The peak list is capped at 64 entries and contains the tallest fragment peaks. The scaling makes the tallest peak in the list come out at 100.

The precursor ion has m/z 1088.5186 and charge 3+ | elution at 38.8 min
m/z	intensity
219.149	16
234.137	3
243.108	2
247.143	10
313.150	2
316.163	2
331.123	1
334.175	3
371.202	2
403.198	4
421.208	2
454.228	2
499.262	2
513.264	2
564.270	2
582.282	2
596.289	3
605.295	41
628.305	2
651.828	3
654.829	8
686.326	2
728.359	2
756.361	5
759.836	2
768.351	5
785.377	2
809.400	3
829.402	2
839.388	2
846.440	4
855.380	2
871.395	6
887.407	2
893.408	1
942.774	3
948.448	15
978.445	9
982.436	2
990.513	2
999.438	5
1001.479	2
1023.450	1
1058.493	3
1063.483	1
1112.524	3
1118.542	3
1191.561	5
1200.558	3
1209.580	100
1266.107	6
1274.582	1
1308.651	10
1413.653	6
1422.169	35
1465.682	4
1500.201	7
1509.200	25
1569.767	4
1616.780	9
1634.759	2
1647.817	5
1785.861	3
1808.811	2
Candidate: FVSSPTNLSNATTSASENFVPLQDQEQHSK (confidence 99%)
Share of listed intensity explained: 81%; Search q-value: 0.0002
Peaks accounted for: 371.202 y3 | 499.262 y4 | 628.305 y5 | 756.361 y6 | 871.395 y7 | 999.438 y8 | 1112.524 y9 | 1209.580 y10 | 605.295 y10++ | 1308.651 y11 | 654.829 y11++ | 728.359 y12++ | 1569.767 y13 | 785.377 y13++ | 1785.861 y15 | 893.408 y15++ | 1266.107 y23++ | 1422.169 y26++ | 1465.682 y27++ | 1509.200 y28++ | 247.143 b2 | 334.175 b3 | 421.208 b4 | 846.440 b8 | 1118.542 b11 | 1808.811 b18 | 982.436 y8-NH3 | 1191.561 y10-H2O | 596.289 y10-H2O++ | 1200.558 y22-H2O++ | 1413.653 y26-NH3++ | 1500.201 y28-H2O++ | 316.163 b3-H2O | 403.198 b4-H2O | 829.402 b8-NH3 | 219.149 a2 | 313.150 int. PTN | 331.123 int. SEN | 454.228 int. PLQD | 513.264 int. PTNLS | 582.282 int. PLQDQ

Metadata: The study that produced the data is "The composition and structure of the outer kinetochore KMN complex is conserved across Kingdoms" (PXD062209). The specimen is from Arabidopsis thaliana. Conditions of this sample: material: cell suspension culture; extract: GSrhino affinity purification, on-bead digest. Peptides were generated by digestion with trypsin. Instrument for these spectra: Q Exactive.